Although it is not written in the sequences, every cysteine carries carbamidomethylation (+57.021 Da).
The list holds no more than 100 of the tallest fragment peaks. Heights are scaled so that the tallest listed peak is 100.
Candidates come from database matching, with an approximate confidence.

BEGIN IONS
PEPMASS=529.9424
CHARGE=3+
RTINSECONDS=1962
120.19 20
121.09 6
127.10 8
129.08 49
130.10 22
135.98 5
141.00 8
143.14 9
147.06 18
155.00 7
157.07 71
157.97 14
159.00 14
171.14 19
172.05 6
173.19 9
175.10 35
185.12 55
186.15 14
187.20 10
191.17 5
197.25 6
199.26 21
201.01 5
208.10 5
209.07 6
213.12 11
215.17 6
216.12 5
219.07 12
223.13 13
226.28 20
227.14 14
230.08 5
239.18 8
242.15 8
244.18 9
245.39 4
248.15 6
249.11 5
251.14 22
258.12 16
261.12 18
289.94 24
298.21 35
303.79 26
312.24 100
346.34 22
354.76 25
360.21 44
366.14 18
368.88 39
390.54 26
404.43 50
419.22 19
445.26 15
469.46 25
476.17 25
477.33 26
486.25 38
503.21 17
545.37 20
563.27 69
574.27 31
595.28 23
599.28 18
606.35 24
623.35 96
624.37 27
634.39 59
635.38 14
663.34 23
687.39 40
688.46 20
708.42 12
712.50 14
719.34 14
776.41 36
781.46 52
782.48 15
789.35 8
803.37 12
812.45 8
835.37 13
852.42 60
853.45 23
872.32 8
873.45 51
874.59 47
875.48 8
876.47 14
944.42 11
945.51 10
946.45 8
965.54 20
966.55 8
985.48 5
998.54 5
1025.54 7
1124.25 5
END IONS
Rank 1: KEDLHLAFASGTGNK
Conf.: 0.99
Also possible: n/a
Modifications: none | Elemental formula: C69H110N20O23 | Explained intensity: 44% | Bonds covered: 11 of 14 | Protein's organism: Mycolicibacterium smegmatis | Residues the ladder does not order: K1-E2, D3-L4, T12-G13
Identified fragments: imm F = 120.19; y1-18 = 129.08; y1 = 147.06; a2 = 230.08; b2 = 258.12; y2 = 261.12; b5^2 = 312.24; b6^2 = 368.88; b7^2 = 404.43; y4 = 419.22; y5 = 476.17; b4 = 486.25; y6 = 563.27; a5 = 595.28; b5 = 623.35; b5 isotope = 624.37; y7 = 634.39; y7 isotope = 635.38; a6 = 708.42; b14-18^2 = 712.50; b6-17 = 719.34; y8 = 781.46; y8 isotope = 782.48; b7-18 = 789.35; y9-17 = 835.37; y9 = 852.42; y9 isotope = 853.45; y10 = 965.54; y10 isotope = 966.55; b9 = 1025.54

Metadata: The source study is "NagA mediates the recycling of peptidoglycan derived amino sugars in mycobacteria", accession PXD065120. Sample species: Mycolicibacterium smegmatis. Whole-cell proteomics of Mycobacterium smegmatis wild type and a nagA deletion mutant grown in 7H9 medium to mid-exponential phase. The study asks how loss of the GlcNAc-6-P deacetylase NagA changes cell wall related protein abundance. Proteolysis was carried out with trypsin. Acquisition was done on Orbitrap Fusion. Fragment masses are of low resolution, good to about 0.5 m/z.